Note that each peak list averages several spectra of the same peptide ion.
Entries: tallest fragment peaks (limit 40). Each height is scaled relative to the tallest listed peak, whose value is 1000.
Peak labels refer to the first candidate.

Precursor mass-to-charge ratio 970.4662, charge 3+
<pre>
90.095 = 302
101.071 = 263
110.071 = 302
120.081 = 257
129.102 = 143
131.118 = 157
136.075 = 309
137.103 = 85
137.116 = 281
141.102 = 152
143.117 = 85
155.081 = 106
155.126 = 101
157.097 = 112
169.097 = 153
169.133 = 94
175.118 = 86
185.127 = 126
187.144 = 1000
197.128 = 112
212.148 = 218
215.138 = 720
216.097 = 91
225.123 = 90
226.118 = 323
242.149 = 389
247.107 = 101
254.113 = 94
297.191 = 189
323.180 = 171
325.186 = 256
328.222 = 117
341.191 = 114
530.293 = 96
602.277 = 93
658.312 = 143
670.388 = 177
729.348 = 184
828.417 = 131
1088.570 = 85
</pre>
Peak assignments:
  215.138 b2
  328.222 b3
  197.128 b2-H2O
  187.144 a2
  101.071 immonium Q
  110.071 immonium H
  120.081 immonium F
  136.075 immonium Y
Candidate sequences:
* TLLQYSPSSTN(+0.98)SQPWHFIVASTEEGK(+0.98)	0.25
* TLLQ(+0.98)YSPSSTNSQPWHFIVASTEEGK(+0.98)	0.15
* TLLQYSPSSTNSQ(+0.98)PWHFIVASTEEGK(+0.98)	0.15
The doubt is over which residue is modified.

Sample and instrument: Organism(s): Escherichia coli. Fragmentation technique: HCD.